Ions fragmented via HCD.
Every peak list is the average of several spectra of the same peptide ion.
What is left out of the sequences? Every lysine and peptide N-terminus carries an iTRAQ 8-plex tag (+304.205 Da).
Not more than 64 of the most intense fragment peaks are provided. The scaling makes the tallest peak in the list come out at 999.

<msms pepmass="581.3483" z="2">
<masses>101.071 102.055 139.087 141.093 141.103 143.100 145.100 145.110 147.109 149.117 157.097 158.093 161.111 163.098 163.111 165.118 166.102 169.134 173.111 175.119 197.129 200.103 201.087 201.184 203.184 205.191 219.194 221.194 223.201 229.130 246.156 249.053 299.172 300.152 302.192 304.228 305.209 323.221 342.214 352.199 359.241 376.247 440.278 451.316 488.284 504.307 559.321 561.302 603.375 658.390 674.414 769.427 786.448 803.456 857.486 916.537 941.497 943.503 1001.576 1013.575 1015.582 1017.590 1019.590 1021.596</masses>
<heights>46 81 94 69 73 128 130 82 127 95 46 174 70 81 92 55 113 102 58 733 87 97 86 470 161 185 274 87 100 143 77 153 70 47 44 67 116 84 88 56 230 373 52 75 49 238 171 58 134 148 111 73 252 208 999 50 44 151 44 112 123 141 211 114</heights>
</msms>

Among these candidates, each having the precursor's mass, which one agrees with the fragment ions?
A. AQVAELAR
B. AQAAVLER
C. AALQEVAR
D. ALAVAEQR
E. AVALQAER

AQVAELAR, choice A.

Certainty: confident
Ions assigned:
ion	m/z
y1 +R	175.119
y2 +A	246.156
y3 +L	359.241
y4 +E	488.284
y5 +A	559.321
y6 +V	658.390
y7 +Q	786.448
b1 +A	376.247
b2 +Q	504.307
b3 +V	603.375
b4 +A	674.414
b5 +E	803.456
b6 +L	916.537
y1-NH3	158.093
y2-NH3	229.130
y3-NH3	342.214
y7-NH3	769.427
int QVA	299.172
int VAE	300.152
Q immonium	101.071
E immonium	102.055
cleaved tag	305.209